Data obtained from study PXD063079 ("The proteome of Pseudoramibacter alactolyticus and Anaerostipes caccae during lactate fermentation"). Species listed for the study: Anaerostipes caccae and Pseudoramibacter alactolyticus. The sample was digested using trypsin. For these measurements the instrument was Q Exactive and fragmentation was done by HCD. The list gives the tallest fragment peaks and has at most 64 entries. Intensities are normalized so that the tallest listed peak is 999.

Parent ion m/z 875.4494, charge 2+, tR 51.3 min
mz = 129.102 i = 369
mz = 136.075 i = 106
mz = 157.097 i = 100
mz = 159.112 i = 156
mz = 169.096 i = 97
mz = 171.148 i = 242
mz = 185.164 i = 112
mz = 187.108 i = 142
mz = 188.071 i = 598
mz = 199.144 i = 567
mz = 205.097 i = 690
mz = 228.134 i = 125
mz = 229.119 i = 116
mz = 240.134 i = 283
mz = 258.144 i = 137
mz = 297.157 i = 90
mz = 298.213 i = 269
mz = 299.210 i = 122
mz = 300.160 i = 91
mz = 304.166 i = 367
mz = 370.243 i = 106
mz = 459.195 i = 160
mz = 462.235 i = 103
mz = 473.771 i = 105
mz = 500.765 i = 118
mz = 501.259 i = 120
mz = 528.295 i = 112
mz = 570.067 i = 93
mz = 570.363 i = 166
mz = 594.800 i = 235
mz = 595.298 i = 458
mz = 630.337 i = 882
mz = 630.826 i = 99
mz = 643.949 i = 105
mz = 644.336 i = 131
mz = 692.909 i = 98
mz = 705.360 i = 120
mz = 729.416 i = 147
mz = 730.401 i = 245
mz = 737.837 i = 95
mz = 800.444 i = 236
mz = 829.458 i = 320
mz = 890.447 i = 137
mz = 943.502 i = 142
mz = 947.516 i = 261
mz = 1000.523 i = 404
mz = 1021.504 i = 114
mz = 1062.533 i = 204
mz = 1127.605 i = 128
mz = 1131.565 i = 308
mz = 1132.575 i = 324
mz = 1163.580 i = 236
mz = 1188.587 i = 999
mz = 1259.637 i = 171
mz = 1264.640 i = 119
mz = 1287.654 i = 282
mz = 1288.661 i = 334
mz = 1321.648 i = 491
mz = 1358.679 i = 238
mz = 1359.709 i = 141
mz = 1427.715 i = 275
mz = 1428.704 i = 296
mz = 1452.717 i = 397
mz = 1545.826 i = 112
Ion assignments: 630.34 is y5+; 729.42 is y6+ +V; 800.44 is y7+ +A; 947.52 is y8+ +F; 1062.53 is y9+ +D; 1163.58 is y10+ +T; 1264.64 is y11+ +T; 1321.65 is y12+ +G; 1452.72 is y13+ +M; 199.14 is b2+ +VV; 298.21 is b3+ +V; 1021.50 is b10+; 171.15 is a2+
Candidate: VVVMGTTDFAVPMLNR 0.90
Monoisotopic mass: 1748.8953 Da
Matched intensity: 28%
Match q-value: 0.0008
Source protein: Methionyl-tRNA formyltransferase (fmt, E6MFI8)
Position in protein: 5-20
Neutral mass: 1748.884 Da